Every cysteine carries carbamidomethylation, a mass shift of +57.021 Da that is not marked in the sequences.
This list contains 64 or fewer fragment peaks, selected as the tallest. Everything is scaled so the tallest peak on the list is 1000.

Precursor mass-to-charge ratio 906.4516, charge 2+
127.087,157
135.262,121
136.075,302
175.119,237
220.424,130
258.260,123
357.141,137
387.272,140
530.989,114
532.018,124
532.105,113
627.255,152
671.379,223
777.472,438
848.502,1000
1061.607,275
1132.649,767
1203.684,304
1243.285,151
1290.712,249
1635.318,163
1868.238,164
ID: ESTGM[Oxidation]SAANVAGAYVIVR
Estimated probability: 90%
Formula: C76H126N22O27S; Explained intensity: 69%; Bonds covered: 8 of 17; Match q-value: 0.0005; Organism: Pseudomonas aeruginosa; Residues the ladder does not order: E1-M5, N9-V10, G12-V15, I16-V17
Fragment ions: 848.502 = y8 | 1132.649 = y11 | 777.472 = y7 | 1203.684 = y12 | 136.075 = immonium Y | 1061.607 = y10 | 1290.712 = y13 | 175.119 = y1 | 387.272 = y3 | 357.141 = b4-H2O

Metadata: This sample is of Pseudomonas aeruginosa BWHPSA046 origin. The sample: strain: PAO1; material: total cell lysate; extract: streptavidin enrichment of desthiobiotin-clicked proteins. Proteins were digested with trypsin. Acquired on Q Exactive Plus. Note that fragments of known charge are reported as if singly charged.